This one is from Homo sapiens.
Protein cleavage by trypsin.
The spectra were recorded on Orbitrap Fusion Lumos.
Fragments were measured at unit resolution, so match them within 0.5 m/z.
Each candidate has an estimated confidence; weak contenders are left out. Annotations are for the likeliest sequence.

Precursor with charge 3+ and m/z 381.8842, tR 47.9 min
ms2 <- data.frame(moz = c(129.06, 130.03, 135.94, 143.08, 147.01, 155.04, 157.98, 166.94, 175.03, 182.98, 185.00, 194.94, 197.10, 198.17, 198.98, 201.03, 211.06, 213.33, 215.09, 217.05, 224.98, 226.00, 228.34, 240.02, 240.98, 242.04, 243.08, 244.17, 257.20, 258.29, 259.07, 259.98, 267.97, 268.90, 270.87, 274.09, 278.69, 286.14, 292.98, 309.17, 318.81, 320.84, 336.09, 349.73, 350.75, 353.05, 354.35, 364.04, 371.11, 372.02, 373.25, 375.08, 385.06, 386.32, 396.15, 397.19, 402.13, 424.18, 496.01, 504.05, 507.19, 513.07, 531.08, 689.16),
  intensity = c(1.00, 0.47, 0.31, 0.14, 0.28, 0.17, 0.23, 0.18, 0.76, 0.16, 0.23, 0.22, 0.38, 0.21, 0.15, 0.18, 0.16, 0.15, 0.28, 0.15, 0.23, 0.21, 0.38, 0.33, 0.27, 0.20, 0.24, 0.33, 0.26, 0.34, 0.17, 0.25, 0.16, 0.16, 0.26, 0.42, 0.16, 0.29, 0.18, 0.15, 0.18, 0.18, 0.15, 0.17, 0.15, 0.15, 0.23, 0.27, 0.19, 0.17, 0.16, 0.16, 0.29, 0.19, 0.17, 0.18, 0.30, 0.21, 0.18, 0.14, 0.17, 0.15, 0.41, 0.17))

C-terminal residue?
R (arginine).

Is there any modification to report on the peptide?
Modifications to report: none.

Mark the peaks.
y1 175.03; y2 274.09; y4 531.08; y3 402.13; b3 371.11

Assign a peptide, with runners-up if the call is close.
LKELEEQVR, probability 0.85 or KKGAEEEKPK, probability 0.10
Different peptides fit this precursor.

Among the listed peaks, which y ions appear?
y1, y2, y3 and y4.

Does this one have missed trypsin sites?
1 in total, after K2.